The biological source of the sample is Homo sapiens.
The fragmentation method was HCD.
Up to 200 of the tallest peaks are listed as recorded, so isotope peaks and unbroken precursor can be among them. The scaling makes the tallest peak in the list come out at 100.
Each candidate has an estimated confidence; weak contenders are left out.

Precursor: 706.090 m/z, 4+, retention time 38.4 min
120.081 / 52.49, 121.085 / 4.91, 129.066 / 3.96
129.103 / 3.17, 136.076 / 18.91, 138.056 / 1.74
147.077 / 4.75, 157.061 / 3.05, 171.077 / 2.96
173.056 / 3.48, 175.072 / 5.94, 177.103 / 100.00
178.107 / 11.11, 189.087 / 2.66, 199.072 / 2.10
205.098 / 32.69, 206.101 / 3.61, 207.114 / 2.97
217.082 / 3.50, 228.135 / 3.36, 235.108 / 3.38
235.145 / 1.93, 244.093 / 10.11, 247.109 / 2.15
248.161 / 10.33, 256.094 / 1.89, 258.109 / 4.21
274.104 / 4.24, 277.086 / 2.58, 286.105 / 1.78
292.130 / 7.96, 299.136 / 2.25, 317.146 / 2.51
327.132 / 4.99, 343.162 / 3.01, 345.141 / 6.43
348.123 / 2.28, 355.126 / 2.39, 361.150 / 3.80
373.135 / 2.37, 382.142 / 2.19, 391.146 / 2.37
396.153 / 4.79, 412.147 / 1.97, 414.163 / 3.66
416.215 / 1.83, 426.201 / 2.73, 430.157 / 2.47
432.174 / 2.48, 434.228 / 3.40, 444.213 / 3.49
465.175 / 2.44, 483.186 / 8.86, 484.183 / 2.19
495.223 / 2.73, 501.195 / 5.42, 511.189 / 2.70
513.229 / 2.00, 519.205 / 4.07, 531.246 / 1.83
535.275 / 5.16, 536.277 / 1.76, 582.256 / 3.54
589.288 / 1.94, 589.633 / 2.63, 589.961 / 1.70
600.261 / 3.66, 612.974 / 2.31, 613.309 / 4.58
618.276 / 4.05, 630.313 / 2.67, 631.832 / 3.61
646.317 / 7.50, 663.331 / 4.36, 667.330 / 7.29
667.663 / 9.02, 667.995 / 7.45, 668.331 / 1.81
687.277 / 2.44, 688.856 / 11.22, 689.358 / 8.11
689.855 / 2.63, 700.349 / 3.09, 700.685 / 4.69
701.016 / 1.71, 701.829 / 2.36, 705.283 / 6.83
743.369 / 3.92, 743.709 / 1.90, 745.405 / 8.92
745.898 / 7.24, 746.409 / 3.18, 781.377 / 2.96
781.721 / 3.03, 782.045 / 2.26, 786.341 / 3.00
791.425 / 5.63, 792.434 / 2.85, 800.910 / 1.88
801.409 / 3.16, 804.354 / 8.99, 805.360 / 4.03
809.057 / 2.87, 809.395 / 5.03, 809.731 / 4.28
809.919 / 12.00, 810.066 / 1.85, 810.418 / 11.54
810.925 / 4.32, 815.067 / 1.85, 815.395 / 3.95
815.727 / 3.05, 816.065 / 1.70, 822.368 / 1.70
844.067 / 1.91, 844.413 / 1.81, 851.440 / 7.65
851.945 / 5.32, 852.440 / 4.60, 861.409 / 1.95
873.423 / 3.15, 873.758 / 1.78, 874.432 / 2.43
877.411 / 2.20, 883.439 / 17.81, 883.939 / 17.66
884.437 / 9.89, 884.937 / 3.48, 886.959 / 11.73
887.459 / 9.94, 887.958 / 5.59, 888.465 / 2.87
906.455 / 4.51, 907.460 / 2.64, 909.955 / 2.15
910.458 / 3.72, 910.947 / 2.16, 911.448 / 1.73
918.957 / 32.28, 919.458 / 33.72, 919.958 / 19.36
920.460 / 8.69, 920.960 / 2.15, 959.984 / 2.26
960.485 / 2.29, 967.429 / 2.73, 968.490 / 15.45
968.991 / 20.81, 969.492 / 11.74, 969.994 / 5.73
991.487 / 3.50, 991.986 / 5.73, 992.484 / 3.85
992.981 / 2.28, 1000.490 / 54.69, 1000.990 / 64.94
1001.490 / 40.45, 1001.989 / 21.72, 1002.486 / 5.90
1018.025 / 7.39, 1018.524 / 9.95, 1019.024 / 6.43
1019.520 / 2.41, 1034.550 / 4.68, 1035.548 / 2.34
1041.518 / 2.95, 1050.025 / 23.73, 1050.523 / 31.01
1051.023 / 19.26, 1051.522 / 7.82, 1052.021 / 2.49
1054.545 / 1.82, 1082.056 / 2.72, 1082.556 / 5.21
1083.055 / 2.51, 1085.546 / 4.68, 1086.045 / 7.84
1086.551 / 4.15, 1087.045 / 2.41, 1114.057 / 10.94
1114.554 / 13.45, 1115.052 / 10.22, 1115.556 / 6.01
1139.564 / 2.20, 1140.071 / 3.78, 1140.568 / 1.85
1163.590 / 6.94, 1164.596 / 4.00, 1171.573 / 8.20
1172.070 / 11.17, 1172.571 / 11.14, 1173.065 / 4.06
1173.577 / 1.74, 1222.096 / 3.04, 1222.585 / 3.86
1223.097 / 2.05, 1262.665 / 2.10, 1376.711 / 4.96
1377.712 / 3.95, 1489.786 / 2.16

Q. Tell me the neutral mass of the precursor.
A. Applying (m/z − 1.00728) × 4 yields 2820.331 Da.

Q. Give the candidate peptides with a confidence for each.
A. GFSSTDGAVYAM(+15.99)EINVEKDKQTGETK (99%)

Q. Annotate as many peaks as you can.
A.
248.161,y(2)
434.228,y(4)
535.275,y(5)
663.331,y(6)
791.425,y(7)
906.455,y(8)
1034.550,y(9)
1163.590,y(10)
1262.665,y(11)
631.832,y(11)²⁺
1376.711,y(12)
688.856,y(12)²⁺
1489.786,y(13)
745.405,y(13)²⁺
809.919,y(14)²⁺
883.439,y(15)²⁺
589.288,y(15)³⁺
918.957,y(16)²⁺
612.974,y(16)³⁺
1000.490,y(17)²⁺
667.330,y(17)³⁺
1050.025,y(18)²⁺
700.349,y(18)³⁺
1085.546,y(19)²⁺
1114.057,y(20)²⁺
1171.573,y(21)²⁺
781.377,y(21)³⁺
1222.096,y(22)²⁺
815.067,y(22)³⁺
844.067,y(23)³⁺
205.098,b(2)
292.130,b(3)
822.368,b(9)
129.103,y(1)-H2O
416.215,y(4)-H2O
646.317,y(6)-NH3
800.910,y(14)-H2O²⁺
801.409,y(14)-NH3²⁺
851.440,y(15)-CH4SO²⁺
886.959,y(16)-CH4SO²⁺
909.955,y(16)-H2O²⁺
910.458,y(16)-NH3²⁺
968.490,y(17)-CH4SO²⁺
991.487,y(17)-H2O²⁺
991.986,y(17)-NH3²⁺
1018.025,y(18)-CH4SO²⁺
1041.518,y(18)-NH3²⁺
1082.056,y(20)-CH4SO²⁺
1139.564,y(21)-CH4SO²⁺
361.150,b(4)-H2O
804.354,b(9)-H2O
967.429,b(10)-H2O
177.103,a(2)
701.829,prec-NH3⁴⁺
129.066,int GA
147.077,int SS-CO
157.061,int SS-H2O
171.077,int ST-H2O
173.056,int DG
175.072,int SS
189.087,int ST
199.072,int TD-H2O
207.114,int FS-CO
217.082,int TD
228.135,int IN
235.108,int FS
244.093,int DGA
256.094,int TDG-H2O
274.104,int TDG
277.086,int M(+15.99)E
343.162,int NVE
345.141,int TDGA
348.123,int AM(+15.99)E
382.142,int YAM(+15.99)
391.146,int SSTD
511.189,int YAM(+15.99)E
120.081,imm(F)
136.076,imm(Y)
121.085,imm(F) M+1
178.107,a(2) M+1
206.101,b(2) M+1
536.277,y(5) M+1
613.309,y(16)³⁺ M+1
667.663,y(17)³⁺ M+1
667.995,y(17)³⁺ M+2
668.331,y(17)³⁺ M+3
689.358,y(12)²⁺ M+1
689.855,y(12)²⁺ M+2
700.685,y(18)³⁺ M+1
701.016,y(18)³⁺ M+2
792.434,y(7) M+1
805.360,b(9)-H2O M+1
810.418,y(14)²⁺ M+1
810.925,y(14)²⁺ M+2
815.395,y(22)³⁺ M+1
815.727,y(22)³⁺ M+2
816.065,y(22)³⁺ M+3
851.945,y(15)-CH4SO²⁺ M+1
852.440,y(15)-CH4SO²⁺ M+2
883.939,y(15)²⁺ M+1
884.437,y(15)²⁺ M+2
884.937,y(15)²⁺ M+3
887.459,y(16)-CH4SO²⁺ M+1
887.958,y(16)-CH4SO²⁺ M+2
888.465,y(16)-CH4SO²⁺ M+3
907.460,y(8) M+1
919.458,y(16)²⁺ M+1
919.958,y(16)²⁺ M+2
920.460,y(16)²⁺ M+3
968.991,y(17)-CH4SO²⁺ M+1
969.492,y(17)-CH4SO²⁺ M+2
969.994,y(17)-CH4SO²⁺ M+3
992.484,y(17)-NH3²⁺ M+1
992.981,y(17)-NH3²⁺ M+2
1000.990,y(17)²⁺ M+1
1001.490,y(17)²⁺ M+2
1001.989,y(17)²⁺ M+3
1018.524,y(18)-CH4SO²⁺ M+1
1019.024,y(18)-CH4SO²⁺ M+2
1019.520,y(18)-CH4SO²⁺ M+3
1035.548,y(9) M+1
1050.523,y(18)²⁺ M+1
1051.023,y(18)²⁺ M+2
1051.522,y(18)²⁺ M+3
1082.556,y(20)-CH4SO²⁺ M+1
1083.055,y(20)-CH4SO²⁺ M+2
1086.045,y(19)²⁺ M+1
1086.551,y(19)²⁺ M+2
1087.045,y(19)²⁺ M+3
1114.554,y(20)²⁺ M+1
1115.052,y(20)²⁺ M+2
1115.556,y(20)²⁺ M+3
1140.071,y(21)-CH4SO²⁺ M+1
1140.568,y(21)-CH4SO²⁺ M+2
1164.596,y(10) M+1
1172.070,y(21)²⁺ M+1
1172.571,y(21)²⁺ M+2
1173.065,y(21)²⁺ M+3
1377.712,y(12) M+1

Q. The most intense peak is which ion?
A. The ion observed at m/z 177.103 is a(2). It represents the first 2 residues (GF), charge 1+, minus CO.

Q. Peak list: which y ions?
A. y2, y4, y5, y6, y7, y8, y9, y10, y11, y12, y13, y14, y15, y16, y17, y18, y19, y20, y21, y22 and y23.

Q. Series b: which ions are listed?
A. b2, b3 and b9.

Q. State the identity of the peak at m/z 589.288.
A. That peak, m/z 589.288, is y(15)³⁺: the last 15 residues (MEINVEKDKQTGETK), charge 3+.